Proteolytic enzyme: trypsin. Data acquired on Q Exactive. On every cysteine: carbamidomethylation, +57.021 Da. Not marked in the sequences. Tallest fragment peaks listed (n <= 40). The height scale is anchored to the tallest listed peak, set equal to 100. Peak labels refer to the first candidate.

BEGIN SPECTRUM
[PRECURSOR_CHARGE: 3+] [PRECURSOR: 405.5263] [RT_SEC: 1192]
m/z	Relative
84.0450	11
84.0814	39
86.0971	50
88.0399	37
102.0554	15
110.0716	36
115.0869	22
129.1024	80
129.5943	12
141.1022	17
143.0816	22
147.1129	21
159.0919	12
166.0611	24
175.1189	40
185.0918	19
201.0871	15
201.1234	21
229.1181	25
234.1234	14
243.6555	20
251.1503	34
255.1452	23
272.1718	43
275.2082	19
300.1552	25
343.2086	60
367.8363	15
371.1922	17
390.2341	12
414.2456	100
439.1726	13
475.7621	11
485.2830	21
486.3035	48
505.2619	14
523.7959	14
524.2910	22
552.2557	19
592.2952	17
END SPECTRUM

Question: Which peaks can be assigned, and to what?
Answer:
ion	m/z
y1	147.11
y2	275.21
y3	390.23
y4	505.26
y5	592.30
y9^3	367.84
b2	251.15
b4	552.26
y1-H2O	129.10
y2-NH3^2	129.59
int. HWD	439.17
imm. K-NH3	84.08
imm. L/I	86.10
imm. D	88.04
imm. H	110.07
imm. W	159.09

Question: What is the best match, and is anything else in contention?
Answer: IHWDASDDKK, 90%